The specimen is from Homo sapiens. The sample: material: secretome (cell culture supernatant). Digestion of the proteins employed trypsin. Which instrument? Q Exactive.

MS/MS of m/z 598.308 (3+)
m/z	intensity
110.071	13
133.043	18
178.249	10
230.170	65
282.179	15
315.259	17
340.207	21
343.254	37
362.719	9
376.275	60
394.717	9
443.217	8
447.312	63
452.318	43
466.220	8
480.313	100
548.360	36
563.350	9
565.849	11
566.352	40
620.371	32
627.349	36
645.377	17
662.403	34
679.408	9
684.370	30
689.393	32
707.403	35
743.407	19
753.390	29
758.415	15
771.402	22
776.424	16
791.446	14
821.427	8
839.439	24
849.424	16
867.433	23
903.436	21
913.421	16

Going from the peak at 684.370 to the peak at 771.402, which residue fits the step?
The residue mass of serine (S) is 87.032, which matches the gap of 87.032.

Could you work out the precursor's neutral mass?
The calculation (m/z − 1.00728) × 3 returns 1791.902 Da.

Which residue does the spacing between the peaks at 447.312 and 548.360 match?
Between the peaks lies a gap of 101.048, matching threonine (T), for which the residue mass is 101.048.

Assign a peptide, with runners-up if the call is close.
[TMT6plex]-IHM[Oxidation]GSC[Carbamidomethyl]AENTAK[TMT6plex] (prob. 99%)

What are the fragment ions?
480.313 is b2, 230.170 is cleaved tag, 447.312 is y2, 376.275 is y1, 452.318 is a2, 343.254 is b1, 627.349 is b3, 548.360 is y3, 707.403 is b5-CH4SO, 662.403 is y4, 620.371 is b4-CH4SO, 684.370 is b4, 753.390 is b5-H2O, 867.433 is b6-CH4SO, 771.402 is b5, 743.407 is a5, 133.043 is imm C(cam), 645.377 is y4-NH3, 315.259 is a1, 913.421 is b6-H2O, 791.446 is y5, 110.071 is imm H, 563.350 is b3-CH4SO, 466.220 is b6++

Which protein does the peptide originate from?
Acetyl-CoA acetyltransferase, mitochondrial (ACAT1, P24752), residues 191 to 202.

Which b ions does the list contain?
b1, b2, b3, b4, b5 and b6.

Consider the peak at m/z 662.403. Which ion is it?
What appears at m/z 662.403 is y4, namely the last 4 residues (NTAK), charge 1+.